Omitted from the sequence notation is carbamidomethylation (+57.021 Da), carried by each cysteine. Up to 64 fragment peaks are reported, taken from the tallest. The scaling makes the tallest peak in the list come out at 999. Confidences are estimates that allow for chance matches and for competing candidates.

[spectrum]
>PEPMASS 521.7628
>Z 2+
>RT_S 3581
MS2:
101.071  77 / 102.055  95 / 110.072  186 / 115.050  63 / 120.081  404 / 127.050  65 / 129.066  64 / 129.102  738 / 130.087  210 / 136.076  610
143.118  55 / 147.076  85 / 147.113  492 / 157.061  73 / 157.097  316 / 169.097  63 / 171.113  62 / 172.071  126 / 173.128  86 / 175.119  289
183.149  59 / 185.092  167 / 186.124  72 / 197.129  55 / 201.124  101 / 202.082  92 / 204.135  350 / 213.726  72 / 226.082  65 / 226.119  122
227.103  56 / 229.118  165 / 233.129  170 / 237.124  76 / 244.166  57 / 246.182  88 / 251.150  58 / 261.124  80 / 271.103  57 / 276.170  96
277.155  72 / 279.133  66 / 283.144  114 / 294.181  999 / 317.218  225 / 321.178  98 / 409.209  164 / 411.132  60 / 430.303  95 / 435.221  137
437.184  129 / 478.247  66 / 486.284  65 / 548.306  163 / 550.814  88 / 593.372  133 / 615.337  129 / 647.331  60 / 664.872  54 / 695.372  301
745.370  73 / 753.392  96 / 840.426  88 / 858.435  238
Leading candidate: SPYFINSSK
Confidence: 99%
Mods: none; Chemical formula: C48H71N11O15; Monoisotopic mass: 1041.5131 Da; Mass error: -2.0 ppm; Share of listed intensity explained: 41%; Bonds covered: 7 of 8; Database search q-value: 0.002; Specificity: one end was not made by the enzyme
Annotation: 147.113 = y1+ +K, 321.178 = y3+ +SS, 435.221 = y4+ +N, 548.306 = y5+ +I, 695.372 = y6+ +F, 858.435 = y7+ +Y, 478.247 = y8++ +P, 185.092 = b2+ +SP, 129.102 = y1-H2O+, 130.087 = y1-NH3+, 840.426 = y7-H2O+, 157.097 = a2+, 120.081 = Imm-F, 136.076 = Imm-Y

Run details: The sample was taken from Dreissena rostriformis bugensis. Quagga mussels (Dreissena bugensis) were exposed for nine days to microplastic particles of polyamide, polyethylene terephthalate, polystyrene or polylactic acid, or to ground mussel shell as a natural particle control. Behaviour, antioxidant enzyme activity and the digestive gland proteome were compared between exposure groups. Sample details: material: digestive gland. Digestion of the proteins employed trypsin. Instrument for these spectra: Q Exactive HF-X.